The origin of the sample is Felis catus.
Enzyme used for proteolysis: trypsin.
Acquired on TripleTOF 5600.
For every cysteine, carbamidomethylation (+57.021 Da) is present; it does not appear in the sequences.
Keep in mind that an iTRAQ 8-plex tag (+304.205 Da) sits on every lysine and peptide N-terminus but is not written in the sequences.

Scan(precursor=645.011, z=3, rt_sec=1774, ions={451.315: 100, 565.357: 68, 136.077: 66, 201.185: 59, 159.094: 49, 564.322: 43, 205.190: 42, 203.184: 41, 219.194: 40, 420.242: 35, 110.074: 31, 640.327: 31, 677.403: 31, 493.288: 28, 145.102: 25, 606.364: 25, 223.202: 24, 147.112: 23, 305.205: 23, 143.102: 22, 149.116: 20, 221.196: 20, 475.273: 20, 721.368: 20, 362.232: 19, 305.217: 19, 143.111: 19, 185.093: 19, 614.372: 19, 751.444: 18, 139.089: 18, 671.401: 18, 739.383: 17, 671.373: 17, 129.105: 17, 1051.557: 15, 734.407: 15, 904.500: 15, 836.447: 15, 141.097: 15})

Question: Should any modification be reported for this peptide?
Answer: None.

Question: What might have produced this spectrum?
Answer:
1. TSIAGTSEMWNK | 0.99

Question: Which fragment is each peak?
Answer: 451.315 y1; 565.357 y2; 159.094 immonium W; 677.403 b4; 493.288 b2; 606.364 b3; 475.273 b2-H2O; 751.444 y3; 1051.557 b8; 734.407 y3-NH3; 904.500 b7-H2O